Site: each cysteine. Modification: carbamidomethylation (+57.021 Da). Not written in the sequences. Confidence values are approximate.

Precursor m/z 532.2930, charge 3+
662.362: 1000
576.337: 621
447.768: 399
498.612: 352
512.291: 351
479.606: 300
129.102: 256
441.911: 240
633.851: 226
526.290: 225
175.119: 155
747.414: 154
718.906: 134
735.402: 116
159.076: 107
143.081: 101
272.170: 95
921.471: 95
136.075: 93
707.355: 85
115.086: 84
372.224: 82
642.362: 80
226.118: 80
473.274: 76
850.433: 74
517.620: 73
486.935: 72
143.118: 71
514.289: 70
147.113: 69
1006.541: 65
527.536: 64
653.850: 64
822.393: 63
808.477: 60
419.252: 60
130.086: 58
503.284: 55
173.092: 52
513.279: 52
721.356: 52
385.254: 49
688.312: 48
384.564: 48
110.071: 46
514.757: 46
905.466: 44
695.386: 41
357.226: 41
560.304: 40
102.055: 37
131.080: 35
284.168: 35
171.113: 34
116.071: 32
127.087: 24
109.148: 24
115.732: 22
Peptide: TGLGDKEGPGAARPIR
Probability correct: 99%
Modifications: none | Matched intensity: 69% | Bonds covered: 10 of 15 | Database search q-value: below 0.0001 | Species: Toxoplasma gondii | Measured neutral mass: 1593.857 Da | Residues the ladder does not order: P9-R13, P14-I15
Assigned peaks: 662.362 (y13++); 576.337 (y11++); 447.768 (y9++); 498.612 (y15+++); 512.291 (y10++); 479.606 (y14+++); 441.911 (y13+++); 633.851 (y12++); 526.290 (precursor-H2O+++); 175.119 (y1+); 747.414 (y15++); 718.906 (y14++); 159.076 (b2+); 143.081 (int(AA)); 115.086 (int(AA-CO)); 226.118 (int(PGA)); 143.118 (int(GL-CO)); 1006.541 (y10-NH3+); 653.850 (y13-NH3++); 419.252 (y8++); 503.284 (y10-H2O++); 385.254 (y3+); 102.055 (imm(E)); 131.080 (a2+); 171.113 (int(GL))

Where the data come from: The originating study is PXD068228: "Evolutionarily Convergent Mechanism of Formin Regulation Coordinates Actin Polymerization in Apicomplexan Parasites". This sample is of Toxoplasma gondii ME49 origin. The sample: strain: ME49; extract: in-gel tryptic digest. Proteolytic enzyme: trypsin. The mass spectrometer was Orbitrap Eclipse.